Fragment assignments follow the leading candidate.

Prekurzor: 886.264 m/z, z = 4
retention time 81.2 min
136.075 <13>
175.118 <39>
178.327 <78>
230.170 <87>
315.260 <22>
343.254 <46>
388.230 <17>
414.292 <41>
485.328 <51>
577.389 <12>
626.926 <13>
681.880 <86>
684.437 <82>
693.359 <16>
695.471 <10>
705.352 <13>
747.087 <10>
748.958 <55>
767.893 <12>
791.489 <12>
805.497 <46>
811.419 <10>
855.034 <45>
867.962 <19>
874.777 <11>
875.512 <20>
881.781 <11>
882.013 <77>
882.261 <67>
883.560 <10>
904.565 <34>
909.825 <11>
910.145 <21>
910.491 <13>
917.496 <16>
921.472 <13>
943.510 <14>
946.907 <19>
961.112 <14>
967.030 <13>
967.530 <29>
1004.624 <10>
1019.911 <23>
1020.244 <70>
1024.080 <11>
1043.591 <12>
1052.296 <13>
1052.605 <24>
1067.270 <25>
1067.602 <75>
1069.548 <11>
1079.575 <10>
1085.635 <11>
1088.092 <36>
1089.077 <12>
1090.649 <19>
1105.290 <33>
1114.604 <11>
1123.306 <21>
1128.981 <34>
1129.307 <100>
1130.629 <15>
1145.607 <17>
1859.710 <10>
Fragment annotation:
  175.118 y1
  230.170 intact tag
  315.260 a1
  343.254 b1
  388.230 y3
  414.292 b2
  485.328 b3
  577.389 b7++
  626.926 b8++
  681.880 y10++
  684.437 b9++
  695.471 b5
  705.352 y6
  748.958 b10++
  805.497 b11++
  811.419 y13++
  855.034 b12++
  867.962 y14++
  882.013 prec-NH3++++
  882.261 prec-NH3++++ isotope
  904.565 b13++
  917.496 y15++
  961.112 b14++
  967.030 y16++
  967.530 y16++ isotope
  1004.624 b15++
  1019.911 y24+++
  1020.244 y24+++ isotope
  1043.591 y25+++
  1067.270 y26+++
  1067.602 y26+++ isotope
  1079.575 y18-NH3++
  1088.092 y18++
  1090.649 b17++
  1123.306 b26+++
  1145.607 y19++
First choice: [+229.1629]-IAAPLTK[+229.1629]VDEIVVLSGDNSK[+229.1629]VTSEVNR
Match probability: 0.99
Intensity explained: 69%
Cleavages seen: 17 of 26
Source protein: Flotillin-2 (FLOT2, Q14254)
Species: Homo sapiens
Neutral mass: 3541.027 Da
Order taken from the database: P4-L5, T6-K7, G16-D17, N18-V21, T22-E24, V25-N26

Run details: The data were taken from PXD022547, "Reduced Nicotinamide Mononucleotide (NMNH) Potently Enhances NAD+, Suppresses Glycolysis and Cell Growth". Sampled organism(s): Homo sapiens. Sample details: material: cultured cells. Enzyme: trypsin. Measured on Orbitrap Fusion Lumos (HCD).